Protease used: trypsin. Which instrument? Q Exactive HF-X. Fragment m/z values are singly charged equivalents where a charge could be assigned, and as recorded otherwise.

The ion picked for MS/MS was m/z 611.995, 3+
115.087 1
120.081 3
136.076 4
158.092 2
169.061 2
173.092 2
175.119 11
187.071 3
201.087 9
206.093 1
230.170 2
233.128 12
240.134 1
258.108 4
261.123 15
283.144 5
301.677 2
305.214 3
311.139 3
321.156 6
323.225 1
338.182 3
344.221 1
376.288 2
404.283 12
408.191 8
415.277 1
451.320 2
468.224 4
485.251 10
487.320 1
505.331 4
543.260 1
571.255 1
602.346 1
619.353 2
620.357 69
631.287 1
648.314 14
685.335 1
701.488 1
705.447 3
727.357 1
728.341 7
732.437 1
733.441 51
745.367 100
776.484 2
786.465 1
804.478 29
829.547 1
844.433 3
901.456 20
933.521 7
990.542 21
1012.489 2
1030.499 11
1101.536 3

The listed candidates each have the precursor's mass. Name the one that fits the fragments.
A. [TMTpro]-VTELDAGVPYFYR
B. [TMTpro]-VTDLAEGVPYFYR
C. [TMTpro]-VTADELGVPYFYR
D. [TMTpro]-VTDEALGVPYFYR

(B)

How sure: 0.99
What each peak is: 175.119 y1; 338.182 y2; 485.251 y3; 648.314 y4; 745.367 y5; 844.433 y6; 901.456 y7; 1030.499 y8; 1101.536 y9; 404.283 b1; 505.331 b2; 620.357 b3; 733.441 b4; 804.478 b5; 933.521 b6; 990.542 b7; 158.092 y1-NH3; 321.156 y2-NH3; 468.224 y3-NH3; 631.287 y4-NH3; 728.341 y5-NH3; 1012.489 y8-H2O; 487.320 b2-H2O; 602.346 b3-H2O; 786.465 b5-H2O; 376.288 a1; 705.447 a4; 776.484 a5; 169.061 int. EG-H2O; 173.092 int. AE-CO; 187.071 int. EG; 201.087 int. AE; 233.128 int. PY-CO; 258.108 int. AEG; 261.123 int. PY; 283.144 int. YF-CO; 311.139 int. YF; 408.191 int. PYF; 571.255 int. PYFY; 120.081 imm. F; 136.076 imm. Y; 305.214 whole tag